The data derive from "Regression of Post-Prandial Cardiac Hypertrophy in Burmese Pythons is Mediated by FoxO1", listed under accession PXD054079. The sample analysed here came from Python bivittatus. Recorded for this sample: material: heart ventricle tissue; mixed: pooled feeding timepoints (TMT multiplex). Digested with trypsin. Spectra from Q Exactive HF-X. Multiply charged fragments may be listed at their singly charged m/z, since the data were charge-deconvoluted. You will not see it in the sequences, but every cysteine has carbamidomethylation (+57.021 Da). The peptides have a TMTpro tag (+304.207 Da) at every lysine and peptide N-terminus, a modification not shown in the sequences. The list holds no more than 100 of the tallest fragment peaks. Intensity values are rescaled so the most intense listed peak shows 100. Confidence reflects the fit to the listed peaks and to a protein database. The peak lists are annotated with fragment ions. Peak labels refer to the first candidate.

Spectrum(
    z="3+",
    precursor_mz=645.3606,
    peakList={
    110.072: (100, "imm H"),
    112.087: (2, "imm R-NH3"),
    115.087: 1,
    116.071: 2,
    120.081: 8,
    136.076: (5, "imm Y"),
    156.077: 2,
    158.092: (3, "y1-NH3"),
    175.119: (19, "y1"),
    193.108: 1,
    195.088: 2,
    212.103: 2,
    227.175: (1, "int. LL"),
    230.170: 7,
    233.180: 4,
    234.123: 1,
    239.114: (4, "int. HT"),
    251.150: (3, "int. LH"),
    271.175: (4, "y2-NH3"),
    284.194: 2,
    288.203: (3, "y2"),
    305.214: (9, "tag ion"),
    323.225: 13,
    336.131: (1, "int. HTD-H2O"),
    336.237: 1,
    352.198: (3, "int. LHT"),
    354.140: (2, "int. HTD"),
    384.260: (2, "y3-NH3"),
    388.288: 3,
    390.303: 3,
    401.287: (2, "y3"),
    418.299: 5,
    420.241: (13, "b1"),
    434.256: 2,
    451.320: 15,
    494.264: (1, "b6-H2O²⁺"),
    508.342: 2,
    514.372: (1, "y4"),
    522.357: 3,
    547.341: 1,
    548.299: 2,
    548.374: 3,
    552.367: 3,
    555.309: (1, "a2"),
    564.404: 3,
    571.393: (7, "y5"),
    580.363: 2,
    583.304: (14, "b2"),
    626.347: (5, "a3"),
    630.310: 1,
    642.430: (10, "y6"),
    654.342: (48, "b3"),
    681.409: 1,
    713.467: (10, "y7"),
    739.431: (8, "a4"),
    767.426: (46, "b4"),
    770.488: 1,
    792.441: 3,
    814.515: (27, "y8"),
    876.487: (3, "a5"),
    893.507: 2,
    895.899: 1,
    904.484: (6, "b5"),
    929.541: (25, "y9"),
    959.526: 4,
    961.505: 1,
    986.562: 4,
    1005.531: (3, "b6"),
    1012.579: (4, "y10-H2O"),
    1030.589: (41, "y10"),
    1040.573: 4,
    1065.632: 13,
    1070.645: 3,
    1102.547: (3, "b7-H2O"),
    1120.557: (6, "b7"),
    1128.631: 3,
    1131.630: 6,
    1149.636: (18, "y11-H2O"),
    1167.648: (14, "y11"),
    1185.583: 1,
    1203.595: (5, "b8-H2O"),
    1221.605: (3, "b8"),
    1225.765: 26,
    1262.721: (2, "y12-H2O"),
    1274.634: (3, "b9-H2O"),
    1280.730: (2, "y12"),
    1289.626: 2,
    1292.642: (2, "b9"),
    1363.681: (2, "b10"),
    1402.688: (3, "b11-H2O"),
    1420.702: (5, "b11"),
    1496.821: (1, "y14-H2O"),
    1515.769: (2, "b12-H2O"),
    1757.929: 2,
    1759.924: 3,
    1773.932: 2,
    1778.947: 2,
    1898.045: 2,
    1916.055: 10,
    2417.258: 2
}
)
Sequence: DYALHTDTAAGLLIR
Reliability: very high, 99%
Modified residues: only the fixed ones | Molecular formula: C80[13C]7H141N21[15N]2O26 | Error: +0.3 ppm | Bonds covered: 14 of 14 | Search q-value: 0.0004 | Protein's organism: Python bivittatus | Order not shown by the fragments: none